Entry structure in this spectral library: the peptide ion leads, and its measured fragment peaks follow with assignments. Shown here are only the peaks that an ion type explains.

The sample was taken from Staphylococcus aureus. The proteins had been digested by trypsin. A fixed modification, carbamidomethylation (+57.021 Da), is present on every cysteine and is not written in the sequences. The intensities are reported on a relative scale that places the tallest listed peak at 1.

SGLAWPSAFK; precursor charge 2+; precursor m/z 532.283
> 84.081	0.05 immonium K-NH3
> 86.097	1.00 immonium L/I
> 117.066	0.03 a2
> 120.081	0.03 immonium F
> 129.102	0.08 y1-H2O
> 130.086	0.03 y1-NH3
> 143.118	0.03 internal GL-CO
> 145.061	0.06 b2
> 147.113	0.06 y1
> 157.133	0.03 internal LA-CO
> 159.092	0.14 immonium W
> 171.113	0.03 internal GL
> 185.128	0.03 internal LA
> 230.129	0.03 internal AW-CO
> 230.150	0.03 a3
> 238.119	0.04 internal PSA-H2O
> 256.128	0.06 internal PSA
> 258.123	0.04 internal AW
> 258.145	0.39 b3
> 294.181	0.07 y2
> 301.187	0.03 a4
> 329.182	0.12 b4
> 359.683	0.03 y6-NH3++
> 365.219	0.06 y3
> 403.197	0.06 internal PSAF
> 452.251	0.06 y4
> 515.259	0.04 b5
> 549.303	0.62 y5
> 735.383	0.26 y6
> 806.419	0.23 y7
Posterior probability: 99%